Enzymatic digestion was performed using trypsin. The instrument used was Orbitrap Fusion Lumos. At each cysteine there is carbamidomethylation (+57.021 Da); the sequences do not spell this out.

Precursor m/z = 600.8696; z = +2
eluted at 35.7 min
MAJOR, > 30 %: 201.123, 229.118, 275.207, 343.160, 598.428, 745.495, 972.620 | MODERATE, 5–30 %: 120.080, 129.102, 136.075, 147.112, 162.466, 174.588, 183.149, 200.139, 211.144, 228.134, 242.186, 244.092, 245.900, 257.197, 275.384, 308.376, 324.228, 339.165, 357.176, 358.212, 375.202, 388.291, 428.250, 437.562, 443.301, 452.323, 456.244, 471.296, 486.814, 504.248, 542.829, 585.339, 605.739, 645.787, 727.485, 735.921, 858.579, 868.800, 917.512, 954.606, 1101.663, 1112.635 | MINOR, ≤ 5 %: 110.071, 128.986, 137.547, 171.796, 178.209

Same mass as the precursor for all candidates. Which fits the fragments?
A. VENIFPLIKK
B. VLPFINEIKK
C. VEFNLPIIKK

The answer is A. Matches (b and y ions) = 12 for A, 4 for B and 8 for C.

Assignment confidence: 99%
Fragment matches:
* 120.08 = F immonium
* 129.10 = y1-H2O+
* 147.11 = y1+
* 183.15 = int. PL-CO
* 200.14 = int. NI-CO
* 201.12 = a2+
* 211.14 = int. PL
* 228.13 = int. NI
* 229.12 = b2+
* 242.19 = int. IK
* 244.09 = int. EN
* 257.20 = y2-H2O+
* 275.21 = y2+
* 324.23 = int. PLI
* 339.17 = int. ENI-H2O
* 343.16 = b3+
* 357.18 = int. ENI
* 358.21 = int. IFP
* 375.20 = int. NIF
* 388.29 = y3+
* 428.25 = a4+
* 452.32 = int. PLIK
* 456.24 = b4+
* 471.30 = int. IFPL
* 486.81 = y8++
* 504.25 = int. ENIF
* 598.43 = y5+
* 745.50 = y6+
* 858.58 = y7+
* 972.62 = y8+
* 1101.66 = y9+